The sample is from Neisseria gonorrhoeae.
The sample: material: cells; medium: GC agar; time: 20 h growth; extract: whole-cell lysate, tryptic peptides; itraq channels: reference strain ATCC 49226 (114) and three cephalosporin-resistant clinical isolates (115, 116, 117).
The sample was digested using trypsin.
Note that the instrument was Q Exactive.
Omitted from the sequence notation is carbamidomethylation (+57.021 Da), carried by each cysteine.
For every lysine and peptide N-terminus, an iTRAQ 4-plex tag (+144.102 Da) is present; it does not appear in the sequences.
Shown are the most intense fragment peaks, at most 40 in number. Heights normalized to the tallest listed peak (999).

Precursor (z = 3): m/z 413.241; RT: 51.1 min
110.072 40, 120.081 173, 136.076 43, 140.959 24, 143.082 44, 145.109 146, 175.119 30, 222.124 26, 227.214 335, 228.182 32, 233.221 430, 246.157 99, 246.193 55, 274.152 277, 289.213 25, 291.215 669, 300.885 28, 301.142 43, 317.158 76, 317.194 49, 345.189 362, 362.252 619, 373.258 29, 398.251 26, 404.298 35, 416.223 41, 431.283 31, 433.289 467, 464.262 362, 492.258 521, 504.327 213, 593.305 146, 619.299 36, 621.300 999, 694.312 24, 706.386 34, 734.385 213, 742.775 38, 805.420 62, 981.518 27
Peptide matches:
1) EAFELAAAK	almost certain, 99%
Formula: C51[13C]6H92N12[15N]2O16
Calculated monoisotopic mass: 1236.6958 Da
Share of listed intensity explained: 79%
Cleavages seen: 8 of 8
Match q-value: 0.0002
Protein match: Large ribosomal subunit protein uL16 (rplP, Q5F5T4)
Residues: 116-124
Fragment ions:
291.22 y1
362.25 y2
433.29 y3
504.33 y4
274.15 b1
345.19 b2
492.26 b3
621.30 b4
734.39 b5
805.42 b6
246.16 a1
317.19 a2
464.26 a3
593.31 a4
706.39 a5
143.08 internal AA
120.08 F immonium
145.11 tag ion